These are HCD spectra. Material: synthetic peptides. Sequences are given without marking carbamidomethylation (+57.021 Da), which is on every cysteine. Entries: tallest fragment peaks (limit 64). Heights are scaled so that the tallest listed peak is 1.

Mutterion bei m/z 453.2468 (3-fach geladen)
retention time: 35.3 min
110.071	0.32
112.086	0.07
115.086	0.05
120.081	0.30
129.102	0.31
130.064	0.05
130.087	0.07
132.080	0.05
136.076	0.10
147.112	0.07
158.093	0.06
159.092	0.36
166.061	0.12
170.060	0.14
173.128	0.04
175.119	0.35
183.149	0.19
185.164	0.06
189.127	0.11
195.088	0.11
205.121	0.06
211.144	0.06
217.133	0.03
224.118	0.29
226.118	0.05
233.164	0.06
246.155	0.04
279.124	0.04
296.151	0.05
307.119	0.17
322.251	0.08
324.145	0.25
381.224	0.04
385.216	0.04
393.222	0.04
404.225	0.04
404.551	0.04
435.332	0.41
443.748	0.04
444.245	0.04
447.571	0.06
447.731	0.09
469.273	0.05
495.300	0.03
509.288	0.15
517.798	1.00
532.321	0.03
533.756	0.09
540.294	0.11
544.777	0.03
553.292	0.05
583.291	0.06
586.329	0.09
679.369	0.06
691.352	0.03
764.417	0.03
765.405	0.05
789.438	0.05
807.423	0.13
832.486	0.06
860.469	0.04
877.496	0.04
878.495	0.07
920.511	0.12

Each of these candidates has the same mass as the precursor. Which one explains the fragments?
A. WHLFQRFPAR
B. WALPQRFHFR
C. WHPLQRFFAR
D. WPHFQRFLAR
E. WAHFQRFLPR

(C)
Matched b and y ions stand at 5 for A, 2 for B, 8 for C, 4 for D and 3 for E.

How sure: 99%
Matched peaks: y1 175.119, y2 246.155, y3 393.222, y4 540.294, y7^2 469.273, y8^2 517.798, y9^2 586.329, b2 324.145, y1-17 158.093, y5-17 679.369, y6-17 807.423, y7-17 920.511, y8-17^2 509.288, a2 296.151, precursor-17^3 447.571, internal-PL-28 183.149, internal-PL 211.144, internal-PLQR 495.300, internal-PLQRFF 789.438, immonium H 110.071, immonium R-17 112.086, immonium F 120.081, immonium W 159.092